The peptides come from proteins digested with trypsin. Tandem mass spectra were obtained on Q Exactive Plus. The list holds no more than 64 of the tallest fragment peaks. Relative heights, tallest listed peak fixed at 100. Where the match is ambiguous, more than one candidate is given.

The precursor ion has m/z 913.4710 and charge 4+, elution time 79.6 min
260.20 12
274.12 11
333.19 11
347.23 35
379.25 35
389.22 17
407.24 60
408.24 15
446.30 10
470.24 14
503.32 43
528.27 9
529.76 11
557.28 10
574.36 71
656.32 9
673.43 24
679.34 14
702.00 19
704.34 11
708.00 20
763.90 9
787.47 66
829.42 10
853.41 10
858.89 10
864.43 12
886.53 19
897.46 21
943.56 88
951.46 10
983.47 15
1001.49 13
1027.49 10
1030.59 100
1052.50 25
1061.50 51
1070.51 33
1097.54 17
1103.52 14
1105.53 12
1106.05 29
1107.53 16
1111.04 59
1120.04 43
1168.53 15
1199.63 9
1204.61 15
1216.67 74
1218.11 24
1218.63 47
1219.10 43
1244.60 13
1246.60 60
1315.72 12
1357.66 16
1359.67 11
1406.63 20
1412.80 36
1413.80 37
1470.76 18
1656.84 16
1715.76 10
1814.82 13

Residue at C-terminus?
Lysine, written K.

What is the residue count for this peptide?
It contains 35 residues.

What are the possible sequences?
LGVHPLSC[Carbamidomethyl]HGWILGEHGDSSVPVWSGVNVAGVSLK (99%)

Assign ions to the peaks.
260.20 -> y2, 274.12 -> internal WS, 347.23 -> y3, 379.25 -> a4, 407.24 -> b4, 446.30 -> y4, 470.24 -> internal PVWS, 503.32 -> y5, 529.76 -> b10 2+, 574.36 -> y6, 673.43 -> y7, 679.34 -> b12 2+, 787.47 -> y8, 864.43 -> b8, 886.53 -> y9, 897.46 -> b16 2+, 943.56 -> y10, 983.47 -> b18 2+, 1001.49 -> b9, 1030.59 -> y11, 1061.50 -> b20-H2O 2+, 1070.51 -> b20 2+, 1111.04 -> b21-H2O 2+, 1120.04 -> b21 2+, 1199.63 -> y12-NH3, 1216.67 -> y12, 1218.11 -> b23 2+, 1244.60 -> b11, 1315.72 -> y13, 1357.66 -> b12, 1412.80 -> y14, 1413.80 -> y14 13C, 1470.76 -> b13, 1656.84 -> b15

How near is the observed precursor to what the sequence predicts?
The computed m/z is 913.4689; the error is therefore +2.3 ppm.

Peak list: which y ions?
y2, y3, y4, y5, y6, y7, y8, y9, y10, y11, y12, y13 and y14.

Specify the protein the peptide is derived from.
L-lactate dehydrogenase (JEQ12_010969, A0A836CSW4), residues 178 to 212; the same sequence is also encoded elsewhere (other genes: 1).

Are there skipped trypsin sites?
None were missed.